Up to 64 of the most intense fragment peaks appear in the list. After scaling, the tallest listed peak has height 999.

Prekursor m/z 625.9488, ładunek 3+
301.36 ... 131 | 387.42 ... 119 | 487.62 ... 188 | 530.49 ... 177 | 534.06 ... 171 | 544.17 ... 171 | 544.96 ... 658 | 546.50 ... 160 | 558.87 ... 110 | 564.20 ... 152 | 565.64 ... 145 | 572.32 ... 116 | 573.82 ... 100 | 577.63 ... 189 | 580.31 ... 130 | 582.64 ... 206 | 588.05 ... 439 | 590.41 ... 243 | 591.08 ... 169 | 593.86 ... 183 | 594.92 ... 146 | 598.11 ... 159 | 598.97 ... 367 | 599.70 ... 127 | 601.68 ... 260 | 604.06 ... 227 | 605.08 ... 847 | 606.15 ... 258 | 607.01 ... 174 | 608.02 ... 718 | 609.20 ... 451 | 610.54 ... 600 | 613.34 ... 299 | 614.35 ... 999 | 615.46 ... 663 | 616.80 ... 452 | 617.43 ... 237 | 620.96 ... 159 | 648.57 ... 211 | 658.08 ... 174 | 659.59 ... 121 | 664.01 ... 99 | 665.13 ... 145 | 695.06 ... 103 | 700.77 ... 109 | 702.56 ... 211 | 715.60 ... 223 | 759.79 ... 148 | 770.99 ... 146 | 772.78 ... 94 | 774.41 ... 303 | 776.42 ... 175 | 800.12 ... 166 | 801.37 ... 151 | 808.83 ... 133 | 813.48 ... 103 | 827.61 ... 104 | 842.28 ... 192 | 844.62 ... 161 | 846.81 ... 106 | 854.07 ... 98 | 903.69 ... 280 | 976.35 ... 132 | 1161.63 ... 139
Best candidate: DEEREDEEENGQLKR - almost certain
Monoisotopic mass: 1874.8242 Da
Mass error: +0.2 ppm
Neutral mass: 1874.825 Da
Residues the ladder does not order: E3-R4, G11-R15
Annotated peaks:
301.36 ... 131 <?> | 387.42 ... 119 <?> | 487.62 ... 188 <y8^2+> | 530.49 ... 177 <b4> | 534.06 ... 171 <?> | 544.17 ... 171 <?> | 544.96 ... 658 <y13^3+> | 546.50 ... 160 <?> | 558.87 ... 110 <?> | 564.20 ... 152 <?> | 565.64 ... 145 <?> | 572.32 ... 116 <?> | 573.82 ... 100 <?> | 577.63 ... 189 <?> | 580.31 ... 130 <?> | 582.64 ... 206 <?> | 588.05 ... 439 <y14^3+> | 590.41 ... 243 <?> | 591.08 ... 169 <?> | 593.86 ... 183 <?> | 594.92 ... 146 <?> | 598.11 ... 159 <?> | 598.97 ... 367 <?> | 599.70 ... 127 <?> | 601.68 ... 260 <y5> | 604.06 ... 227 <?> | 605.08 ... 847 <?> | 606.15 ... 258 <?> | 607.01 ... 174 <?> | 608.02 ... 718 <?> | 609.20 ... 451 <?> | 610.54 ... 600 <?> | 613.34 ... 299 <?> | 614.35 ... 999 <?> | 615.46 ... 663 <?> | 616.80 ... 452 <?> | 617.43 ... 237 <?> | 620.96 ... 159 <?> | 648.57 ... 211 <?> | 658.08 ... 174 <?> | 659.59 ... 121 <b5> | 664.01 ... 99 <?> | 665.13 ... 145 <?> | 695.06 ... 103 <?> | 700.77 ... 109 <?> | 702.56 ... 211 <?> | 715.60 ... 223 <y6> | 759.79 ... 148 <?> | 770.99 ... 146 <?> | 772.78 ... 94 <?> | 774.41 ... 303 <b6> | 776.42 ... 175 <?> | 800.12 ... 166 <?> | 801.37 ... 151 <?> | 808.83 ... 133 <?> | 813.48 ... 103 <?> | 827.61 ... 104 <?> | 842.28 ... 192 <?> | 844.62 ... 161 <y7> | 846.81 ... 106 <?> | 854.07 ... 98 <?> | 903.69 ... 280 <b7> | 976.35 ... 132 <?> | 1161.63 ... 139 <b9>

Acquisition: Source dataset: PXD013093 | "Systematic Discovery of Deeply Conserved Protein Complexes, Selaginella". Source organism: Selaginella moellendorffii. Digestion of the proteins employed trypsin. Data were collected on Orbitrap Fusion Lumos. Expect fragment mass errors of up to 0.5 m/z.